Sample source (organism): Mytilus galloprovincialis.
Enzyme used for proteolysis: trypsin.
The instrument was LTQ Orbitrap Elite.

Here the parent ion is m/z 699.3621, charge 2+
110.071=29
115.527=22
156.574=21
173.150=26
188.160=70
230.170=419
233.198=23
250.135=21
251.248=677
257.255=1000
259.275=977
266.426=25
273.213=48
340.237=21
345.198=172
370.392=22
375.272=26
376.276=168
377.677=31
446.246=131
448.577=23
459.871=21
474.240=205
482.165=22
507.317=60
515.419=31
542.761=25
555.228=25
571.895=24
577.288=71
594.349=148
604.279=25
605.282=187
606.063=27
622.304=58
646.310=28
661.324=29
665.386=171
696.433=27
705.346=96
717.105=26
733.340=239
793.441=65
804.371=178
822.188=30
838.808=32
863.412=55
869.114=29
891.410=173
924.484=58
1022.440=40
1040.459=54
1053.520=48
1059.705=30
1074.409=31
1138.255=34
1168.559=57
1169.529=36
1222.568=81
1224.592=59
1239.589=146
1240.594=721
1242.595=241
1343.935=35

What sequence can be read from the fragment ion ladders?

The 2+ precursor at m/z 699.3621 corresponds to a neutral mass of 1396.710 Da.

The y-ion series, read from the C-terminus, with a start of 19.018 (water plus a proton):
y1 376.276: +357.258 = K(+229.16)
y2 507.317: +131.041 = M
y3 594.349: +87.032 = S
y4 665.386: +71.037 = A
y5 793.441: +128.055 = Q
y6 924.484: +131.043 = M
y7 1053.520: +129.036 = E
Last y ion to whole peptide (MH+): 344.20 = D with the terminal +229.16

The b ions, taken from the N-terminus, build up from a proton (1.007):
b1 345.198: +344.191 = D with the terminal +229.16
b2 474.240: +129.042 = E
b3 605.282: +131.042 = M
b4 733.340: +128.058 = Q
b5 804.371: +71.031 = A
b6 891.410: +87.039 = S
Subtract the last b ion from the whole peptide (MH+, less water): 488.30 = possibly K(+229.16) + M

The match is the peptide (+229.16)-DEMQASMK(+229.16). Its calculated mass is 1396.710 Da.

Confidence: 0.99
Labelled peaks: 230.170 (whole tag) | 345.198 (b(1)) | 376.276 (y(1)) | 446.246 (a(2)) | 474.240 (b(2)) | 507.317 (y(2)) | 577.288 (a(3)) | 594.349 (y(3)) | 605.282 (b(3)) | 665.386 (y(4)) | 705.346 (a(4)) | 733.340 (b(4)) | 793.441 (y(5)) | 804.371 (b(5)) | 863.412 (a(6)) | 891.410 (b(6)) | 924.484 (y(6)) | 1053.520 (y(7))